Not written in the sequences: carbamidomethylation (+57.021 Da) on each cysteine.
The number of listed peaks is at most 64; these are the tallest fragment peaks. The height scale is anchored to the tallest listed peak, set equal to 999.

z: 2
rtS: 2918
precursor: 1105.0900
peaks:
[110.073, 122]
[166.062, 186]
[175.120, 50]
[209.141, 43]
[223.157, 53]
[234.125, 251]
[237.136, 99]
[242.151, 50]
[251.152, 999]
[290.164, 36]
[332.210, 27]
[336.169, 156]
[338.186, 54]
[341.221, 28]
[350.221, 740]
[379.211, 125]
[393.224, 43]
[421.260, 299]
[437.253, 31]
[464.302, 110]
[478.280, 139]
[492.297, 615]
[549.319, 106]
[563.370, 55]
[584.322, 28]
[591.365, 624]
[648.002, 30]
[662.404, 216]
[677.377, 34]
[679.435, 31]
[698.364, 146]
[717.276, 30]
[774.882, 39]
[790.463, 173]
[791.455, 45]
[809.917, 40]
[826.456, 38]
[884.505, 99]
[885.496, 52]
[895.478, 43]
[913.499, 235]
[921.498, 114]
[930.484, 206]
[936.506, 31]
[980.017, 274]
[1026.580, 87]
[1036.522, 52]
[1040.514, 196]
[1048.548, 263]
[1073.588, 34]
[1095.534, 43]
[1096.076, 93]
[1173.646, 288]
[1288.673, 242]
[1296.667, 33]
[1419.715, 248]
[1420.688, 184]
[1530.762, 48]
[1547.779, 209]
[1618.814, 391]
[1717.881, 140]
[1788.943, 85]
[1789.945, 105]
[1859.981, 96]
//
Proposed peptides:
  IHVAAVAQMDFISKNFVYR, 0.99
PTMs: none
Backbone bonds with an ion: 18 of 18
Protein match: tRNA wybutosine-synthesizing protein 5 (TYW5, A2RUC4)
Taxon: Homo sapiens
Neutral mass: 2208.165 Da
Order taken from the database: none
Labelled peaks: 110.073 (Imm-H), 175.120 (y1), 209.141 (internal-HV-CO), 223.157 (a2), 237.136 (internal-HV), 242.151 (internal-VAA), 251.152 (b2), 332.210 (b3-H2O), 338.186 (y2), 341.221 (internal-VAAV), 350.221 (b3), 379.211 (internal-HVAA), 421.260 (b4), 437.253 (y3), 464.302 (a5), 492.297 (b5), 563.370 (a6), 584.322 (y4), 591.365 (b6), 662.404 (b7), 698.364 (y5), 790.463 (b8), 809.917 (y13++), 826.456 (y6), 895.478 (y7-H2O), 913.499 (y7), 921.498 (b9), 930.484 (y16++), 936.506 (b17++), 980.017 (y17++), 1026.580 (y8), 1036.522 (b10), 1048.548 (y18++), 1096.076 (precursor-H2O++), 1173.646 (y9), 1288.673 (y10), 1419.715 (y11), 1530.762 (y12-NH3), 1547.779 (y12), 1618.814 (y13), 1717.881 (y14), 1788.943 (y15), 1789.945 (y15 isotope), 1859.981 (y16)

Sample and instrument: Derived from Homo sapiens. Digested with trypsin. The data were collected using HCD fragmentation.